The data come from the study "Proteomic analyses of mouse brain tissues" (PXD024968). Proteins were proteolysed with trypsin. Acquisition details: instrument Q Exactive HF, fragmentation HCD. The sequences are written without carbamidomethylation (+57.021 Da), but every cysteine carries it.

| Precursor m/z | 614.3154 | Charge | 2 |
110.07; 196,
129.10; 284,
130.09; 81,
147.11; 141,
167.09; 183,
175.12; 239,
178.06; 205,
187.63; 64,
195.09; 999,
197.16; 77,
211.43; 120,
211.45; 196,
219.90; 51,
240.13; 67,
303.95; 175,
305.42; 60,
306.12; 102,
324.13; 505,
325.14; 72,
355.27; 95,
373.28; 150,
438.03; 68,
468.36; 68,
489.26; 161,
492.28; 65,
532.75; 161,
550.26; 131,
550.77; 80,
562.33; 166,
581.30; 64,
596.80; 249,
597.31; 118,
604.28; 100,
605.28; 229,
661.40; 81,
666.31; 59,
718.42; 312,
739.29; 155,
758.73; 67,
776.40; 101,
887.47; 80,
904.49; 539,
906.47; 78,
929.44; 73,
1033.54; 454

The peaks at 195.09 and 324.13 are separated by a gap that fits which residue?
For a gap of 129.04, the match is glutamate (E), with residue mass 129.04.

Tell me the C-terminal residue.
Lysine, i.e. K.

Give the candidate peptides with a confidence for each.
GHEWGVTTGRK, confident, 99%

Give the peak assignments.
110.07 = Imm-H, 129.10 = y1-18, 130.09 = y1-17, 147.11 = y1, 167.09 = a2, 195.09 = b2, 306.12 = b3-18, 324.13 = b3, 532.75 = b10-17^2, 562.33 = y5, 661.40 = y6, 666.31 = b6, 718.42 = y7, 887.47 = y8-17, 904.49 = y8, 1033.54 = y9

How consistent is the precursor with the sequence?
The error is +0.5 ppm relative to the theoretical m/z of 614.3151.

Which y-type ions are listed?
y1, y5, y6, y7, y8 and y9.